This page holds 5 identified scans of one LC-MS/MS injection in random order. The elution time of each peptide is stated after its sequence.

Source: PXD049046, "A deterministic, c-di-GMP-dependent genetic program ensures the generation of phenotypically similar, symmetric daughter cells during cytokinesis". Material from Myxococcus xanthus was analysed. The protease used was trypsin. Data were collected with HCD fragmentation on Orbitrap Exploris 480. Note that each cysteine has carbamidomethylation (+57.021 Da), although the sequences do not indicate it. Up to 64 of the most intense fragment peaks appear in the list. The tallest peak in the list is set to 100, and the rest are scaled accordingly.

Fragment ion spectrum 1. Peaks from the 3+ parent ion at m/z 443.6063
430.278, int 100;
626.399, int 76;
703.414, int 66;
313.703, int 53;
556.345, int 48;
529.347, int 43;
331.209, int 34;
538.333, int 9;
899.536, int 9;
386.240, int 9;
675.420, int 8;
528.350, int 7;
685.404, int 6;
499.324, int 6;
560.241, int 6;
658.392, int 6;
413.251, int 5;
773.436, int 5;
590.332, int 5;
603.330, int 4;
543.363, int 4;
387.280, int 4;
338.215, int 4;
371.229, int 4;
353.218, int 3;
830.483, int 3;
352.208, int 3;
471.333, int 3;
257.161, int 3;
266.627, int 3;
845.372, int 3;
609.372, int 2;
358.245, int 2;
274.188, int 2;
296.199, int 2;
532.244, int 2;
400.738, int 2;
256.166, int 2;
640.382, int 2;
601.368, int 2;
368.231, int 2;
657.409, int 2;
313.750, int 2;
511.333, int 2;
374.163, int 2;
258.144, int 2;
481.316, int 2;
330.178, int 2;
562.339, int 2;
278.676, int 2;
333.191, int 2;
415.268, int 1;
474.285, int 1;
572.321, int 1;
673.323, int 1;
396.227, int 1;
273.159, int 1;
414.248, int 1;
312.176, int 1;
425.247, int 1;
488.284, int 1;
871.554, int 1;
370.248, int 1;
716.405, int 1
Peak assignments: y(4) (430.278); y(6) (626.399); b(7) (703.414); y(6)^2+ (313.703); b(6) (556.345); y(5) (529.347); y(3) (331.209); b(6)-18 (538.333); b(9) (899.536); b(4) (386.240); a(7) (675.420); a(6) (528.350); b(7)-18 (685.404); b(5) (499.324); y(4)-17 (413.251); int GSLI (371.229); int PVVG (353.218); y(8) (830.483); b(7)^2+ (352.208); y(2)-17 (257.161); y(6)-17 (609.372); a(4) (358.245); y(2) (274.188); int PVV (296.199); b(8)^2+ (400.738); int VVG (256.166); b(4)-18 (368.231); int GSL (258.144); b(5)-18 (481.316); b(6)^2+ (278.676); b(3) (273.159)
Possible identities:
1. KGSLIGFPVVGVR (very high)
Elution time: 27.6 minutes

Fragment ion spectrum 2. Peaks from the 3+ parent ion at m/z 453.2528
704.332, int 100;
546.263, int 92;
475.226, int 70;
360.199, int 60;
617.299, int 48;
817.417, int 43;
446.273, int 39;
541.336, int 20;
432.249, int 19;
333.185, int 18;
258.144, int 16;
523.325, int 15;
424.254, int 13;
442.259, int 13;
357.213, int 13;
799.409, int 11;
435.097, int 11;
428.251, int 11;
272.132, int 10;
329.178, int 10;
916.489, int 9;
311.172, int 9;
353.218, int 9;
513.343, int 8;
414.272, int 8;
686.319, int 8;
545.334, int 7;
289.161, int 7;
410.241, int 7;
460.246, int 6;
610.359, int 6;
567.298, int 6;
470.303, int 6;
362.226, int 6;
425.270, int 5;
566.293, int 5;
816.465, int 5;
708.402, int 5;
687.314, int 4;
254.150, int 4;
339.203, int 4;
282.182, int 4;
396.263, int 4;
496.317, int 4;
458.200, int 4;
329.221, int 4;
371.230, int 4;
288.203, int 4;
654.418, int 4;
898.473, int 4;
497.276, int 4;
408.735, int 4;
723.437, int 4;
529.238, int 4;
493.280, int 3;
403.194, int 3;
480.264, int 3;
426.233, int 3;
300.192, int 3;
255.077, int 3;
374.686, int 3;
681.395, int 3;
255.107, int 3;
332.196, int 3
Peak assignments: y(7) (704.332); y(5) (546.263); y(4) (475.226); y(3) (360.199); y(6) (617.299); y(8) (817.417); b(6) (541.336); int LGS (258.144); b(6)-18 (523.325); b(5)-18 (424.254); int GSLV (357.213); y(8)-18 (799.409); y(2)-17 (272.132); b(4) (329.178); y(9) (916.489); b(4)-18 (311.172); a(6) (513.343); y(7)-18 (686.319); y(2) (289.161); int SLV-18 (282.182); y(4)-17 (458.200); int LGSL (371.230); b(7) (654.418); y(9)-18 (898.473); b(8)-18 (723.437); y(5)-17 (529.238); int SLV (300.192)
Possible identities:
1. ALGSLVLSAADANR (very high)
Elution time: 27.3 minutes

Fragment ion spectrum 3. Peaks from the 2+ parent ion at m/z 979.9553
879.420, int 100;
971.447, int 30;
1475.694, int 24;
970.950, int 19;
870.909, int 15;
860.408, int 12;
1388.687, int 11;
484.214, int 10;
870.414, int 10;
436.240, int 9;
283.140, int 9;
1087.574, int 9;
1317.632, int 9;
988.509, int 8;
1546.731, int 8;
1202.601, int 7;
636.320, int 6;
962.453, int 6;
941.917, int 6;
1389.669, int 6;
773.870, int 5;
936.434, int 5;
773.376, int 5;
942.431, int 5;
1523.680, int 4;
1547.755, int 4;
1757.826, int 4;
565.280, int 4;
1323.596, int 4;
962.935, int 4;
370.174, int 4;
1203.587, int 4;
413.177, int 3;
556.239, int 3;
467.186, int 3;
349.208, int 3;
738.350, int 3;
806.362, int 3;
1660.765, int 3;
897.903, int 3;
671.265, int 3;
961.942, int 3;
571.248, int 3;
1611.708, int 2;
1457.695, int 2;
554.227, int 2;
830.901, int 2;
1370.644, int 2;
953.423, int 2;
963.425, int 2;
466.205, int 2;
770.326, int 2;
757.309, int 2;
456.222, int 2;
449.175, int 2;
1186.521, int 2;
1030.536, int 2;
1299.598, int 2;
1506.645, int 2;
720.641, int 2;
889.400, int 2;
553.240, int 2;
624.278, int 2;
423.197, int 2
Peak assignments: y(17)^2+ (879.420); p-17^2+ (971.447); y(14) (1475.694); p-18^2+ (970.950); y(17)-17^2+ (870.909); y(8) (860.408); b(5) (484.214); y(17)-18^2+ (870.414); y(4) (436.240); int PNA (283.140); y(10) (1087.574); y(12) (1317.632); y(9) (988.509); y(15) (1546.731); y(11) (1202.601); y(6) (636.320); y(15)^2+ (773.870); y(18)^2+ (936.434); y(7) (773.376); b(15) (1523.680); y(17) (1757.826); y(5) (565.280); b(13) (1323.596); int PNAS (370.174); b(4) (413.177); int PNASAD (556.239); b(5)-17 (467.186); y(3) (349.208); y(14)^2+ (738.350); y(16) (1660.765); b(18)-18^2+ (897.903); b(6) (571.248); y(14)-18 (1457.695); b(6)-17 (554.227); y(16)^2+ (830.901); y(13)-18 (1370.644); b(5)-18 (466.205); b(8) (757.309); a(5) (456.222); b(12) (1186.521); b(15)-17 (1506.645); b(6)-18 (553.240); b(7)-18 (624.278)
Possible identities:
1. SNPNASADDVKSHAESTTK (very high)
Elution time: 8.7 minutes

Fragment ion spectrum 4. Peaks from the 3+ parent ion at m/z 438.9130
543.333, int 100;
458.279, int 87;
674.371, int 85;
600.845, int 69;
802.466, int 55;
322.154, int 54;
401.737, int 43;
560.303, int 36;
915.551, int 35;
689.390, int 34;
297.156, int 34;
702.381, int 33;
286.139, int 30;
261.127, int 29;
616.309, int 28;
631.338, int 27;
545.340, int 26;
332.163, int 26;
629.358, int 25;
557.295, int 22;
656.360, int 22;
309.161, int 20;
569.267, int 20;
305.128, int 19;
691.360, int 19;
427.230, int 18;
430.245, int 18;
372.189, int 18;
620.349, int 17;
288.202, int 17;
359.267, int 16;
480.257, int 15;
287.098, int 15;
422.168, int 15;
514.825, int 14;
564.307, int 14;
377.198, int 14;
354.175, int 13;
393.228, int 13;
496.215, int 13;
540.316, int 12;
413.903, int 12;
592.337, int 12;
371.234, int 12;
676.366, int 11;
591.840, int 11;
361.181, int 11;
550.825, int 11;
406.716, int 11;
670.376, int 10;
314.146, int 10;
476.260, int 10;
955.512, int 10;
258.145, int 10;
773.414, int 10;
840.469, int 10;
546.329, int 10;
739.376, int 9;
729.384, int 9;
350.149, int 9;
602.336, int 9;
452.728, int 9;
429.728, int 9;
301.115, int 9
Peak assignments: y(10)^2+ (543.333); y(8)^2+ (458.279); y(6) (674.371); y(11)^2+ (600.845); y(7) (802.466); y(7)^2+ (401.737); y(8) (915.551); int DGI (286.139); y(12)^2+ (629.358); y(6)-18 (656.360); y(12)-18^2+ (620.349); y(3) (359.267); b(4) (287.098); y(9)^2+ (514.825); y(7)-17^2+ (393.228); y(11)-17^2+ (592.337); y(11)-18^2+ (591.840); int KE (258.145)
Possible identities:
1. GGDGILKEGEIVK (very high)
Probable second peptide in the scan: LNAQLAAAGENIK, 3+, precursor 438.25. Ions: b(4) (427.230); b(5) (540.316); y(5) (560.303); y(6) (631.338); y(7) (702.381); y(8) (773.414)
Elution time: 17.5 minutes

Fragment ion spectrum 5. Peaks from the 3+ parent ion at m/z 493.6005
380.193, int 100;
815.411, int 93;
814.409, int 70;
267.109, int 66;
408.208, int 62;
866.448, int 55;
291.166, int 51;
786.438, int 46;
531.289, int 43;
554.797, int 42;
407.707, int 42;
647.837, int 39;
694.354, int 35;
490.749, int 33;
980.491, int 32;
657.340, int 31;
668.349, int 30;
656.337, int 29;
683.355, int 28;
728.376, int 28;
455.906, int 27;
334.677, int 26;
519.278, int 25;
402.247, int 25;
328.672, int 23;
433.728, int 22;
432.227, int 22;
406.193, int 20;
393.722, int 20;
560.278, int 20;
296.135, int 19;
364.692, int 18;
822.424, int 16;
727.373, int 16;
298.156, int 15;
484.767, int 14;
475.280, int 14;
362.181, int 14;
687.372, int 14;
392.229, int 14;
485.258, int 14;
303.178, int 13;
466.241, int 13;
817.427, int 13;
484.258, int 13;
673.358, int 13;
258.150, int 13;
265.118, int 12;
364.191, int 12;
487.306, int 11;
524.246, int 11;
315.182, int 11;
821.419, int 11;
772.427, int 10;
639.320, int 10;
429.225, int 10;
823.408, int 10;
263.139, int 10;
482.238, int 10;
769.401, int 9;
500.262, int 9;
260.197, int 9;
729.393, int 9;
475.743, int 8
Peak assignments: y(8) (866.448); y(5) (531.289); y(10)^2+ (554.797); y(11)^2+ (647.837); y(9)^2+ (490.749); y(9) (980.491); y(6) (668.349); y(12)^2+ (683.355); y(12)^3+ (455.906); y(6)^2+ (334.677); y(4) (402.247); y(8)^2+ (433.728); y(11)^3+ (432.227); y(3) (303.178); b(8)-17^2+ (466.241); y(11)-17^2+ (639.320); int WKN (429.225); y(9)-17^2+ (482.238); y(7) (769.401); int AWKN (500.262)
Possible identities:
1. IAWKNPTHEVAGR (very high)
Elution time: 14.5 minutes